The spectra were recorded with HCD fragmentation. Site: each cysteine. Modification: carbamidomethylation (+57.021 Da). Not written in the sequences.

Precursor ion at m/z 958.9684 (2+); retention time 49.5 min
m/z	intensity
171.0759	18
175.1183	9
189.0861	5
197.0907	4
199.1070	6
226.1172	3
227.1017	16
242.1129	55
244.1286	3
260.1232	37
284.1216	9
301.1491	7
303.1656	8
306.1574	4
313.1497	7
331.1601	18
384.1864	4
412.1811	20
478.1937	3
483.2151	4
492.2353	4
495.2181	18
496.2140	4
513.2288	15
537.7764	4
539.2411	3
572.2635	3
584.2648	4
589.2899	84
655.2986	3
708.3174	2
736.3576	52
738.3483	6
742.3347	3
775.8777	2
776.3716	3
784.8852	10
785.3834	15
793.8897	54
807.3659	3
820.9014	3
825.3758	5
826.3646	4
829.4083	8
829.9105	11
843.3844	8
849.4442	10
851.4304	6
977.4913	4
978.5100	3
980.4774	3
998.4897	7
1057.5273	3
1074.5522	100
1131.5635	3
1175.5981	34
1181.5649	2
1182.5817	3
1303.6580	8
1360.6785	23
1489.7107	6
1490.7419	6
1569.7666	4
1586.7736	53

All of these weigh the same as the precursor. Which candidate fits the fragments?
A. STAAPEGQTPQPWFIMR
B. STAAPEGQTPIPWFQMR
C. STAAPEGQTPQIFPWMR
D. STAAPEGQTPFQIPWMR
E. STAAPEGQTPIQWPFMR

C, sequence STAAPEGQTPQIFPWMR.

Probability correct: 99%
Fragment ions:
171.0759,b2-18
175.1183,y1
189.0861,b2
199.1070,int TP
226.1172,int PQ
227.1017,int PE
242.1129,b3-18
244.1286,int TAA
260.1232,b3
284.1216,int PEG
303.1656,a4
306.1574,y2
313.1497,b4-18
331.1601,b4
384.1864,int GQTP
412.1811,int PEGQ
492.2353,y3
513.2288,int PEGQT
537.7764,y8^2
539.2411,b6-18
572.2635,y4-17
589.2899,y4
736.3576,y5
742.3347,b8
784.8852,y13-18^2
785.3834,y13-17^2
793.8897,y13^2
820.9014,y14-17^2
825.3758,b9-18
829.4083,y14^2
829.9105,y14^2 isotope
843.3844,b9
849.4442,y6
977.4913,y7
1057.5273,y8-17
1074.5522,y8
1175.5981,y9
1181.5649,b12
1303.6580,y10
1360.6785,y11
1489.7107,y12
1586.7736,y13